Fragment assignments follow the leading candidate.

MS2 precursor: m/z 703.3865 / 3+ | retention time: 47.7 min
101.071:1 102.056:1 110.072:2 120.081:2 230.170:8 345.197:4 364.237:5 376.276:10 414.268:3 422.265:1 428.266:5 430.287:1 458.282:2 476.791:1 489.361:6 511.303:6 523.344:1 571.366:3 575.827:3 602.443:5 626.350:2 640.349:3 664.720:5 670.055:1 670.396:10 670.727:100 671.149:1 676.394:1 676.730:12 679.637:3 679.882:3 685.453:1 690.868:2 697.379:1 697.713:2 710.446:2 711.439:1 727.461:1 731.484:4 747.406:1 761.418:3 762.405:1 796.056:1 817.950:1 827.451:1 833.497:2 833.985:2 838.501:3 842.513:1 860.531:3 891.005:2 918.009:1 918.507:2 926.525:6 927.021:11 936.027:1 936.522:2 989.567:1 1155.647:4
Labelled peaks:
376.276,y1
489.361,y2
602.443,y3
731.484,y4
860.531,y5
989.567,y6
345.197,b1
458.282,b2
571.366,b3
727.461,b4
364.237,b4²⁺
428.266,b5²⁺
476.791,b6²⁺
842.513,y5-H2O
1155.647,y8-H3PO4
833.497,y12-H3PO4²⁺
710.446,b4-NH3
838.501,b5-NH3
511.303,b7-H3PO4²⁺
575.827,b8-H3PO4²⁺
640.349,b9-H3PO4²⁺
761.418,b11-H3PO4²⁺
817.950,b12-H3PO4²⁺
430.287,a2
670.727,prec-H3PO4³⁺
697.379,prec-H2O³⁺
697.713,prec-NH3³⁺
101.071,Imm-Q
102.056,Imm-E
230.170,cleaved tag
Best candidate: (tmt)-DIIRQPS(ph)EEEIIK(tmt) (prob. 99%)
Modifications: a TMT 6/10/11-plex tag on the N-terminus, phosphorylation on S7 and a TMT 6/10/11-plex tag on K13
Formula: C84[13C]8H157N20[15N]2O31P
Precursor mass error: +2.1 ppm
Cleavages seen: 12 of 12
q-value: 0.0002
From protein: Astrocytic phosphoprotein PEA-15 (Pea15, Q62048)
Position in protein: 110-122
Organism: Mus musculus
Neutral mass: 2107.138 Da

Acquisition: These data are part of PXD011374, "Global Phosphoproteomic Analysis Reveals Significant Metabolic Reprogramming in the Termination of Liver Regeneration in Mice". The material is from Mus musculus. Conditions of this sample: material: liver; extract: phosphopeptides (IMAC enrichment). Peptides were produced with trypsin as the protease. Run on Q Exactive Plus, fragmented with HCD.